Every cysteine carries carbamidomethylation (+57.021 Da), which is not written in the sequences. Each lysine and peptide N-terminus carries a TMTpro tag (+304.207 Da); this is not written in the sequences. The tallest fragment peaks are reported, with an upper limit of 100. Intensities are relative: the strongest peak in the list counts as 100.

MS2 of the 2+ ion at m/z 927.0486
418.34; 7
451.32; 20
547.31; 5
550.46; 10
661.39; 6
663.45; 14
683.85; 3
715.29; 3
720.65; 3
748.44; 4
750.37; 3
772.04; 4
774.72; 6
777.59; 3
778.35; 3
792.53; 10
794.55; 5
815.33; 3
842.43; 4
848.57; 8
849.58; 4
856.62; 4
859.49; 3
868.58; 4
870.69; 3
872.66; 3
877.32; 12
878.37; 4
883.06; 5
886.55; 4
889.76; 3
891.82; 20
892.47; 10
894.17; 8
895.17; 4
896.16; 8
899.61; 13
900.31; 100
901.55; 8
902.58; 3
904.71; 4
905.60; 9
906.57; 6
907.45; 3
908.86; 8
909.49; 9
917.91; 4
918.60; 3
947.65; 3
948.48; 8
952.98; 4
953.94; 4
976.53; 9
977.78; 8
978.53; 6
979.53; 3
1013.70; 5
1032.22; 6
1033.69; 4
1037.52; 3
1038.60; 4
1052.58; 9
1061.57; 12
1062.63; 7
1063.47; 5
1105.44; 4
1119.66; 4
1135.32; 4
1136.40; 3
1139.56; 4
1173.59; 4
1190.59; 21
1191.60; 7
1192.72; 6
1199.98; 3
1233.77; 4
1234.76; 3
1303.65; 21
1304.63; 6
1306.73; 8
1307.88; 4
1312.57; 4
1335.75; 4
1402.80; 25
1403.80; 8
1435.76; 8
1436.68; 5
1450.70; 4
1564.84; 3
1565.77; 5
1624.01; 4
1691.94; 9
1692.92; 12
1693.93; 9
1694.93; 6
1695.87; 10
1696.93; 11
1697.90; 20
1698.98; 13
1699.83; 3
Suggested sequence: LENSEALELVK - 0.99
Monoisotopic mass: 1852.0803 Da
Error: +1.3 ppm
Protein: Gamma-enolase (ENO2, P09104)
Position in protein: 218-228
Ions assigned: 1402.80 -> b10 | 1303.65 -> b9 | 1190.59 -> b8 | 451.32 -> y1 | 663.45 -> y3 | 1061.57 -> b7 | 877.32 -> b5 | 792.53 -> y4 | 550.46 -> y2 | 976.53 -> y6 | 905.60 -> y5 | 1306.73 -> y9 | 1435.76 -> y10 | 948.48 -> b6 | 1403.80 -> b10 13C | 418.34 -> b1 | 1191.60 -> b8 13C | 1062.63 -> b7 13C | 661.39 -> b3 | 1304.63 -> b9 13C | 906.57 -> y5 13C | 1436.68 -> y10 13C | 547.31 -> b2 | 878.37 -> b5 13C | 748.44 -> b4 | 1307.88 -> y9 13C | 1173.59 -> b8-NH3 | 859.49 -> b5-H2O

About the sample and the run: Biological source: Homo sapiens. Protease used: trypsin. These are CID spectra acquired on Orbitrap Eclipse. Low-resolution MS/MS; allow 0.5 m/z on fragment masses.